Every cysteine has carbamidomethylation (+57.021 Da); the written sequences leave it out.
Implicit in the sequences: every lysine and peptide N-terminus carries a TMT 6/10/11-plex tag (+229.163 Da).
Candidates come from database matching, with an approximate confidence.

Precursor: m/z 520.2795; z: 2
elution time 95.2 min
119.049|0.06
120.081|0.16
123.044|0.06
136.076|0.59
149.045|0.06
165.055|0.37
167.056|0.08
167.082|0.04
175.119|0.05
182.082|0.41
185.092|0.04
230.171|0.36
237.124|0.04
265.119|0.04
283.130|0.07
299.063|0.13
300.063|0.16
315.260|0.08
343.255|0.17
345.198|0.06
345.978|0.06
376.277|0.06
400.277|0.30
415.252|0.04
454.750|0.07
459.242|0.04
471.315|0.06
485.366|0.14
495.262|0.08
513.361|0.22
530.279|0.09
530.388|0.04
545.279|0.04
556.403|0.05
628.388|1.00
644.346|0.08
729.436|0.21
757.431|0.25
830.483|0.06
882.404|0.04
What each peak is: y1 182.082 | y2 283.130 | b1 343.255 | b2 400.277 | b3 513.361 | b4 628.388 | b5 757.431 | y2-18 265.119 | a1 315.260 | a3 485.366 | a5 729.436 | Imm-Y 136.076 | intact tag 230.171
Ranking:
1. LGLDETY	0.99
Modified residues: only the fixed ones | Explained intensity: 65% | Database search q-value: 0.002 | Protein: Large ribosomal subunit protein uL18 (RPL5, P26321)

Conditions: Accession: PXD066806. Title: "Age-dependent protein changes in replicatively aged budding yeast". The sample originates from Saccharomyces cerevisiae. The sample: strain: BY4743 (diploid); material: isolated nuclei. Digestion enzyme: trypsin. Mass spectrometer: Q Exactive.